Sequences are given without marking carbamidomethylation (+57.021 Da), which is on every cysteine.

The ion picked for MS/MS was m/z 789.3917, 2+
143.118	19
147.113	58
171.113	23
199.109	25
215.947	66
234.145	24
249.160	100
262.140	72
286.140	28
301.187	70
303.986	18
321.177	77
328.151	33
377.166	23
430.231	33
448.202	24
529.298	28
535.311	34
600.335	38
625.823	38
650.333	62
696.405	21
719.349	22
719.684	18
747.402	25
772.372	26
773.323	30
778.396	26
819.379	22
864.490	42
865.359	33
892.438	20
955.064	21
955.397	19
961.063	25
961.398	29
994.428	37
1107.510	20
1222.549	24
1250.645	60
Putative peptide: TPEPDSSPAPQNPLK [high, 90%]
Elemental formula: C68H108N18O25
Intensity explained: 23%
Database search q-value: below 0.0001
Neutral mass: 1576.769 Da
Fragment ions: y1 = 147.11 | y6 = 696.41 | y8 = 864.49 | y12 = 1250.65 | y12^2+ = 625.82 | b2 = 199.11 | b3 = 328.15 | b11 = 1107.51 | a2 = 171.11

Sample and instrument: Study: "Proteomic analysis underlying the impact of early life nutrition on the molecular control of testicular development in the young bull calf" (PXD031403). The specimen is from Bos taurus. Recorded for this sample: material: testes parenchyma. The protein sample was treated with trypsin for digestion. The instrument in this experiment was Q Exactive; ions were fragmented by HCD.